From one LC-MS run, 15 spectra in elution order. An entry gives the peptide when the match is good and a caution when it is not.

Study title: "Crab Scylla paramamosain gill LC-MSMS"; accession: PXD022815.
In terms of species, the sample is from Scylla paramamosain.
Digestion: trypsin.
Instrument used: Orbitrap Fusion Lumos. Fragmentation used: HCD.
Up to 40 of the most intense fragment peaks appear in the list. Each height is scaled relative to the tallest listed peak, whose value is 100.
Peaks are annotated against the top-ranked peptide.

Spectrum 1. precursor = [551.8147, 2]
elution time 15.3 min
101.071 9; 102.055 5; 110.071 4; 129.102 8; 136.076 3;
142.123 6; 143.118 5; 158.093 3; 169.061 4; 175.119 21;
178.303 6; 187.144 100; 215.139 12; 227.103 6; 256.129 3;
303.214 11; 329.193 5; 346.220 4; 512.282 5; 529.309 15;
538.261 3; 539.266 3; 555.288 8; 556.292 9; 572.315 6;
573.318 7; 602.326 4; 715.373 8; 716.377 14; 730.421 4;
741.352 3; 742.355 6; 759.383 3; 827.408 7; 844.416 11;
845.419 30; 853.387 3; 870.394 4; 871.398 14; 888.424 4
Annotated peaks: 175.119 -> y1, 602.326 -> y5, 730.421 -> y6, 158.093 -> y1-NH3, 256.129 -> b3-H2O, 101.071 -> Q immonium, 102.055 -> E immonium
Rank 1: SSVVKLEGQR
Certainty: probable
Other candidates: none close
Chemical formula: C46H83N15O16
Taxon: Scylla paramamosain
Stretches of unproven order: S1-V4, L6-Q9

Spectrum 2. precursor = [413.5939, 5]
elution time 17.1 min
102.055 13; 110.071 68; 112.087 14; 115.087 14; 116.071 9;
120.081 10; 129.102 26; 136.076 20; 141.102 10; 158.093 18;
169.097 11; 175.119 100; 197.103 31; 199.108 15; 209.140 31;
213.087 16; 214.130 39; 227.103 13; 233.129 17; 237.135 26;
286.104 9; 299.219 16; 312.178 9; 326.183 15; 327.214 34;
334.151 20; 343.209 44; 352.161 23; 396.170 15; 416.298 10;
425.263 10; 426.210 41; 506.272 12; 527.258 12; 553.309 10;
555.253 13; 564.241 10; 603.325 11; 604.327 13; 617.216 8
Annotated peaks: 175.119 -> y1, 312.178 -> y2, 425.263 -> y3, 214.130 -> b2, 327.214 -> b3, 553.309 -> b5, 158.093 -> y1-NH3, 197.103 -> b2-NH3, 299.219 -> a3, 199.108 -> int(PE-CO), 227.103 -> int(PE), 102.055 -> E immonium, 110.071 -> H immonium, 112.087 -> R-NH3 immonium
Rank 1: GRLPEPEEDDRDDDLHR
Certainty: probable
Other candidates: none close
Chemical formula: C83H130N28O34
Taxon: Scylla paramamosain
Stretches of unproven order: G1-R2, P4-E5, P6-D14
Likely interfering peptide: HVDPDAPYPAR, charge 3, m/z 413.20; its peaks: 237.135 -> b2, 343.209 -> y3, 352.161 -> b3, 506.272 -> y4, 564.241 -> b5, 603.325 -> y5

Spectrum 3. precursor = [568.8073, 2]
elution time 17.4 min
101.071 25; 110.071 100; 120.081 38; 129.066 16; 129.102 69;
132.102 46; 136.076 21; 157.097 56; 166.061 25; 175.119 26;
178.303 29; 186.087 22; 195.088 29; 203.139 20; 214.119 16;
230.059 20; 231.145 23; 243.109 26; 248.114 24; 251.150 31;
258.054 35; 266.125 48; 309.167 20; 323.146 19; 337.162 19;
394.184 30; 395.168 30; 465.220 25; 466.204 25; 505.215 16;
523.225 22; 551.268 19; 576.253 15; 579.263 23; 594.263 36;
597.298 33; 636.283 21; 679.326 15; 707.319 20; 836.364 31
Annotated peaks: 251.150 -> b2, 129.102 -> y1-H2O, 110.071 -> H immonium
Rank 1: IHVESPVGGNK
Certainty: possible
Other candidates: none close

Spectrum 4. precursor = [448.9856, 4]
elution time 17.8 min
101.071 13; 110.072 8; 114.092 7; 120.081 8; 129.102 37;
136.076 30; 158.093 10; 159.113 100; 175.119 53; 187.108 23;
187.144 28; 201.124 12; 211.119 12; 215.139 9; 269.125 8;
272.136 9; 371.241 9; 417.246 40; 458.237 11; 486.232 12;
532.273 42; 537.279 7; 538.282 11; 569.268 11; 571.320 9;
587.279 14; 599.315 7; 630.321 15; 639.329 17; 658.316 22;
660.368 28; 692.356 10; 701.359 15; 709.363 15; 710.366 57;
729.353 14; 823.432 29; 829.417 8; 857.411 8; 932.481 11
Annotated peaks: 175.119 -> y1, 417.246 -> y3, 532.273 -> y4, 660.368 -> y5, 823.432 -> y6, 599.315 -> b5, 158.093 -> y1-NH3, 538.282 -> y9-H2O++, 571.320 -> a5, 486.232 -> int(AREE), 101.071 -> Q immonium, 136.076 -> Y immonium
Rank 1: LAREETAAQYKDLER
Certainty: probable
Other candidates: none close
Chemical formula: C76H125N23O27
Taxon: Scylla paramamosain
Stretches of unproven order: L1-E5, T6-Q9, L13-E14

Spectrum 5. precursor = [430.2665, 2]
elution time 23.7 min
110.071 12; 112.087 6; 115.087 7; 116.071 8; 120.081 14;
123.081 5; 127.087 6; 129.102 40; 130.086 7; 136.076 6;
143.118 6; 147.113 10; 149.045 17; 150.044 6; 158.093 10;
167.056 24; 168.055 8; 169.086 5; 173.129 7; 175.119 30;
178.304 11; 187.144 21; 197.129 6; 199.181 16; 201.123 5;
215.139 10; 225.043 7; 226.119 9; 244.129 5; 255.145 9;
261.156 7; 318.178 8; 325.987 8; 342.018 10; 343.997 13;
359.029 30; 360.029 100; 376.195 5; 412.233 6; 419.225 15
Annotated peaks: 147.113 -> y1, 261.156 -> y2, 318.178 -> y3, 419.225 -> y4, 129.102 -> y1-H2O, 130.086 -> y1-NH3, 244.129 -> y2-NH3, 199.181 -> a2
Rank 1: ILTITGNK
Certainty: probable
Other candidates: none close
Chemical formula: C38H70N10O12
Taxon: Scylla paramamosain
Stretches of unproven order: I1-I4

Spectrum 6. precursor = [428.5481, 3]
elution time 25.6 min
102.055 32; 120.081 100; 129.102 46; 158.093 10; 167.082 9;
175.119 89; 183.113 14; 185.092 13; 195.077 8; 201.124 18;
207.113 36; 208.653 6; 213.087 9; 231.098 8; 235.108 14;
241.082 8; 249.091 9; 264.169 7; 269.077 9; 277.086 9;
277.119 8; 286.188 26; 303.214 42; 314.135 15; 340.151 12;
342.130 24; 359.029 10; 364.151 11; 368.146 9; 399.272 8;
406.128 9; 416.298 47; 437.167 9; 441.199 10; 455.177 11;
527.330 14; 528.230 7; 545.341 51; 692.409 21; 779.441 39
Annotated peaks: 175.119 -> y1, 303.214 -> y2, 416.298 -> y3, 208.653 -> y3++, 545.341 -> y4, 692.409 -> y5, 779.441 -> y6, 277.086 -> b2, 406.128 -> b3, 158.093 -> y1-NH3, 286.188 -> y2-NH3, 399.272 -> y3-NH3, 527.330 -> y4-H2O, 264.169 -> y4-H2O++, 213.087 -> b2-CH4SO, 342.130 -> b3-CH4SO, 441.199 -> b4-CH4SO, 528.230 -> b5-CH4SO, 249.091 -> a2, 207.113 -> int(SF-CO), 235.108 -> int(SF), 277.119 -> int(FE), 364.151 -> int(SFE), 102.055 -> E immonium, 120.081 -> F immonium
Rank 1: M(+15.99)EEVSFEIKR
Certainty: confident
Other candidates: none close
Chemical formula: C55H90N14O19S
Stretches of unproven order: M1-E2

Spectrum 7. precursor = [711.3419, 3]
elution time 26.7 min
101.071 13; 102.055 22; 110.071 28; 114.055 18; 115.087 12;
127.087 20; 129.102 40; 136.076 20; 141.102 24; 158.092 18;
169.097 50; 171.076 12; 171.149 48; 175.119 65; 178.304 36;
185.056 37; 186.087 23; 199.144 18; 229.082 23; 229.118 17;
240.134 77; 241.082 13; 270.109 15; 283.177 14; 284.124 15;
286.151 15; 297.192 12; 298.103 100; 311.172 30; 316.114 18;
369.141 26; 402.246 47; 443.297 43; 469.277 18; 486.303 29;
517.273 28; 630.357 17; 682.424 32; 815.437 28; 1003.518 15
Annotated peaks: 175.119 -> y1, 402.246 -> y3, 517.273 -> y4, 630.357 -> y5, 815.437 -> y7, 1003.518 -> y9, 199.144 -> b2, 158.092 -> y1-NH3, 286.151 -> y2-NH3, 171.149 -> a2, 298.103 -> int(EEG-H2O), 316.114 -> int(EEG), 101.071 -> Q immonium, 102.055 -> E immonium
Rank 1: VVEEGTGQEAESTGQLDVQR
Certainty: probable
Other candidates: none close
Chemical formula: C86H142N26O37
Taxon: Scylla paramamosain
Stretches of unproven order: E3-E11, S12-T13, G14-Q15, V18-Q19

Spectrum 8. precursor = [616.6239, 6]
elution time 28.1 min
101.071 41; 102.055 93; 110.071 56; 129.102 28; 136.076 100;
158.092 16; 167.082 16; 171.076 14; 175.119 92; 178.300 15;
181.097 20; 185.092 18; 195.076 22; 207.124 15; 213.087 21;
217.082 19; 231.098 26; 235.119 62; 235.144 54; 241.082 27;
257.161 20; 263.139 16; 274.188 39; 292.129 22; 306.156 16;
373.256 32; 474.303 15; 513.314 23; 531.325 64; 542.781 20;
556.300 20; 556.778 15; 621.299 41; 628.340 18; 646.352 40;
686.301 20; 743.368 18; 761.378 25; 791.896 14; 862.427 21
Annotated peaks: 175.119 -> y1, 274.188 -> y2, 373.256 -> y3, 474.303 -> y4, 531.325 -> y5, 646.352 -> y6, 761.378 -> y7, 862.427 -> y8, 263.139 -> b2, 158.092 -> y1-NH3, 257.161 -> y2-NH3, 513.314 -> y5-H2O, 628.340 -> y6-H2O, 743.368 -> y7-H2O, 235.144 -> a2, 207.124 -> int(PH-CO), 213.087 -> int(ET-H2O), 217.082 -> int(TD), 231.098 -> int(ET), 235.119 -> int(PH), 292.129 -> int(YQ), 306.156 -> int(PHA), 556.300 -> int(PHALH), 101.071 -> Q immonium, 102.055 -> E immonium, 110.071 -> H immonium, 136.076 -> Y immonium
Rank 1: VYQPHALHPHGAGHEILDENETEEETDDGTVVR
Certainty: probable
Other candidates: none close
Chemical formula: C157H236N46O58
Taxon: Scylla paramamosain
Stretches of unproven order: V1-Y2, Q3-E25

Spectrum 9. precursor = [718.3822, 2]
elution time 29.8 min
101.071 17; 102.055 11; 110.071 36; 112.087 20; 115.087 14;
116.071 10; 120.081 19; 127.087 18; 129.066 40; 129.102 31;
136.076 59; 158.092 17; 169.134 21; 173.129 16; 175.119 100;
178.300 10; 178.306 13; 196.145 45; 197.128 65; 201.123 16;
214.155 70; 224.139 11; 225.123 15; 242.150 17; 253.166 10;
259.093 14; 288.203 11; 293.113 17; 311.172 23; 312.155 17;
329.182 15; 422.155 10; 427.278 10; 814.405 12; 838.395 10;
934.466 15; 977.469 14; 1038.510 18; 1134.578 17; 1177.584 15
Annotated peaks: 175.119 -> y1, 242.150 -> b2, 329.182 -> b3, 158.092 -> y1-NH3, 427.278 -> y3-NH3, 814.405 -> y6-NH3, 977.469 -> y7-NH3, 1177.584 -> y9-NH3, 224.139 -> b2-H2O, 225.123 -> b2-NH3, 311.172 -> b3-H2O, 312.155 -> b3-NH3, 101.071 -> a1, 214.155 -> a2, 173.129 -> int(IS-CO), 201.123 -> int(IS), 259.093 -> int(EE), 293.113 -> int(YE), 422.155 -> int(YEE), 102.055 -> E immonium, 112.087 -> R-NH3 immonium, 136.076 -> Y immonium
Rank 1: QISLYEEEIRR
Certainty: probable
Other candidates: none close
Chemical formula: C62H102N18O21
Taxon: Scylla paramamosain
Stretches of unproven order: Q1-I2, L4-R10

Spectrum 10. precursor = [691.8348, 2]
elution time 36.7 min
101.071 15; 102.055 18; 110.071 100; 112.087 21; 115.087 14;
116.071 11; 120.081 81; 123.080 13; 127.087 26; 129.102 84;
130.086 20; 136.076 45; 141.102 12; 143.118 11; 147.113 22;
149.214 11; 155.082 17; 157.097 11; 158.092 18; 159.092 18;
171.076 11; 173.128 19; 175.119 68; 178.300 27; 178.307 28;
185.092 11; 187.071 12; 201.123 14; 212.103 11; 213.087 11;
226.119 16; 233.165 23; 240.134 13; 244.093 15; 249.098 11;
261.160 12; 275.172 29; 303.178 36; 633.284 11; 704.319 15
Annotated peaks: 147.113 -> y1, 275.172 -> y3, 633.284 -> y7, 704.319 -> y8, 261.160 -> b2, 129.102 -> y1-H2O, 130.086 -> y1-NH3, 201.123 -> y2-NH3, 233.165 -> a2, 244.093 -> int(AGD), 120.081 -> F immonium
Rank 1: IFSLM(+15.99)AAGDADGAK
Certainty: probable
Other candidates: none close
Chemical formula: C59H95N15O21S
Taxon: Scylla paramamosain
Stretches of unproven order: I1-F2, S3-A6, G8-D11, G12-A13

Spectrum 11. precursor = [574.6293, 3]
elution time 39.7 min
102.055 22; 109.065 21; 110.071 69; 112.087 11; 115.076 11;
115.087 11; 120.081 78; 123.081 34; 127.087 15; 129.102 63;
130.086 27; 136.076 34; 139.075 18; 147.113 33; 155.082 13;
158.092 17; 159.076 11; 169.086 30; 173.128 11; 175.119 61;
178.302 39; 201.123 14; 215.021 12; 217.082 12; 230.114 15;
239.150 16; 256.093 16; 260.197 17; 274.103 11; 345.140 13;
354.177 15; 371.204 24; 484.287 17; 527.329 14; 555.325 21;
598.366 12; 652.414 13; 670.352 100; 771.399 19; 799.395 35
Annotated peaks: 147.113 -> y1, 260.197 -> y2, 371.204 -> b3, 484.287 -> b4, 555.325 -> b5, 670.352 -> b6, 799.395 -> b7, 129.102 -> y1-H2O, 130.086 -> y1-NH3, 239.150 -> b2-NH3, 120.081 -> b2-NH3++, 354.177 -> b3-NH3, 527.329 -> a5, 771.399 -> a7, 230.114 -> int(SAA), 256.093 -> int(DSA-H2O), 274.103 -> int(DSA), 345.140 -> int(DSAA), 102.055 -> E immonium, 112.087 -> R-NH3 immonium
Rank 1: VRDLADEATDSAAFIK
Certainty: probable
Other candidates: none close
Chemical formula: C74H120N20O27
Taxon: Scylla paramamosain
Stretches of unproven order: V1-D3, A8-F14

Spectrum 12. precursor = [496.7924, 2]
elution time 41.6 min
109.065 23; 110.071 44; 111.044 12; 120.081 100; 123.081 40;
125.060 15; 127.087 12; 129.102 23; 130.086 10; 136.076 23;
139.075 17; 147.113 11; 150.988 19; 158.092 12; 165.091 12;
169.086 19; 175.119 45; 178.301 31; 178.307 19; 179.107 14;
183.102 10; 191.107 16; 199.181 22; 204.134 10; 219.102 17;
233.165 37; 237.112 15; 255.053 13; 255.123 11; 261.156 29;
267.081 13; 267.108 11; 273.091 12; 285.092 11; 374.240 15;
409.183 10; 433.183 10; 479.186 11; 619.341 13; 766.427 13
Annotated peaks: 147.113 -> y1, 204.134 -> y2, 261.156 -> b2, 374.240 -> b3, 619.341 -> b6, 129.102 -> y1-H2O, 130.086 -> y1-NH3, 233.165 -> a2, 120.081 -> F immonium
Rank 1: LFLSGTLGGK
Certainty: confident
Other candidates: none close
Chemical formula: C46H77N11O13
Taxon: Scylla paramamosain
Stretches of unproven order: L1-F2, S4-T6, L7-G8

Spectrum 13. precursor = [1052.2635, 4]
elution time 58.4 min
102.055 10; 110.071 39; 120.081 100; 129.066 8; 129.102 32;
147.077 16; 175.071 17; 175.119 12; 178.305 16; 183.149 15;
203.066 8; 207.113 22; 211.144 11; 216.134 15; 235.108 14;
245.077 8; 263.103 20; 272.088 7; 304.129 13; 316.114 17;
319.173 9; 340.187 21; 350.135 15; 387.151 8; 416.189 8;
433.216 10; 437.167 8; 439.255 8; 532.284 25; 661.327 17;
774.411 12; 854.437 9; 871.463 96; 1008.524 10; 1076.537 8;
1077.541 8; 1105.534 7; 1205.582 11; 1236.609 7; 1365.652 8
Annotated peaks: 175.119 -> y1, 319.173 -> y3, 433.216 -> y4, 532.284 -> y5, 661.327 -> y6, 774.411 -> y7, 871.463 -> y8, 1008.524 -> y9, 1236.609 -> y11, 1365.652 -> y12, 175.071 -> b2, 437.167 -> b4, 416.189 -> y4-NH3, 854.437 -> y8-NH3, 1105.534 -> y10-NH3, 304.129 -> b3-H2O, 147.077 -> a2, 183.149 -> int(PL-CO), 203.066 -> int(DS), 207.113 -> int(SF-CO), 211.144 -> int(PL), 216.134 -> int(SK), 235.108 -> int(SF), 245.077 -> int(DE), 263.103 -> int(FD), 316.114 -> int(ADE), 340.187 -> int(PLE), 350.135 -> int(SFD), 387.151 -> int(ADEA), 439.255 -> int(PLEV), 102.055 -> E immonium, 110.071 -> H immonium, 120.081 -> F immonium
Rank 1: SSFDSSVTIQDRVSFEELISKADEAVENNHPLEVNSGR
Certainty: probable
Other candidates: none close
Chemical formula: C178H281N51O67
Stretches of unproven order: F3-D4, S5-V26, S36-G37

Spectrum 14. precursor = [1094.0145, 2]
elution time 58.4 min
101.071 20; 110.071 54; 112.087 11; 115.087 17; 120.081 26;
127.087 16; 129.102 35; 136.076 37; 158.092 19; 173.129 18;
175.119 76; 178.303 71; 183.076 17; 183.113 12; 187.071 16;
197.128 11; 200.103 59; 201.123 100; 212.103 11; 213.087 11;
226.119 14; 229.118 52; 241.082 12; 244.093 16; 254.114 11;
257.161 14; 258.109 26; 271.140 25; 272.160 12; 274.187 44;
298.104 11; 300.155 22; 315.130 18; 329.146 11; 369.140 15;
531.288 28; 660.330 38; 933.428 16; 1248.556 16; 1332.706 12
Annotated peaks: 175.119 -> y1, 274.187 -> y2, 531.288 -> y5, 660.330 -> y6, 933.428 -> y9, 229.118 -> b2, 300.155 -> b3, 158.092 -> y1-NH3, 257.161 -> y2-NH3, 201.123 -> a2, 272.160 -> a3, 258.109 -> int(EAG), 271.140 -> int(AQA), 315.130 -> int(ANE), 329.146 -> int(AQE), 101.071 -> Q immonium, 112.087 -> R-NH3 immonium
Rank 1: DIAQAAQEIANEASDEAGEVR
Certainty: probable
Other candidates: none close
Chemical formula: C88H143N27O38
Taxon: Scylla paramamosain
Stretches of unproven order: D1-I2, Q4-E12, A13-D15, A17-E19

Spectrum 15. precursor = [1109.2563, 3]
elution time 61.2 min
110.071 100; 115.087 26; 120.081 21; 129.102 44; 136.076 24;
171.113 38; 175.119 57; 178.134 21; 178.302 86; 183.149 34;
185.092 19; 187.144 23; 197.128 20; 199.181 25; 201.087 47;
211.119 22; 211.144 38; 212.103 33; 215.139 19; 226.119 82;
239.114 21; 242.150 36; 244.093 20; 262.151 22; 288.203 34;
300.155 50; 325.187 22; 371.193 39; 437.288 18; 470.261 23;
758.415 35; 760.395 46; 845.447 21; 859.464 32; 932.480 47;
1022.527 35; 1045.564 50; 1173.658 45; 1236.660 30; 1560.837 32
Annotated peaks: 175.119 -> y1, 288.203 -> y2, 760.395 -> y7, 859.464 -> y8, 1022.527 -> y9, 1236.660 -> y11, 1560.837 -> y14, 171.113 -> b2, 242.150 -> b3, 371.193 -> b4, 470.261 -> b5, 300.155 -> int(VAE), 325.187 -> int(PQV), 136.076 -> Y immonium
Rank 1: AVAEVLVNEEPLLTATDPQVTLYVGQTGELR
Certainty: probable
Other candidates: none close
Chemical formula: C147H241N37O50
Taxon: Scylla paramamosain
Stretches of unproven order: A1-V2, L6-D17, P18-V20, T21-L22, G25-E29
Likely interfering peptide: IITHPNFNGNTLDNDIM(+15.99)LIKLSSPATLNSR, charge 3, m/z 1109.24; its peaks: 262.151 -> y2, 758.415 -> y7, 845.447 -> y8, 932.480 -> y9, 1045.564 -> y10, 1173.658 -> y11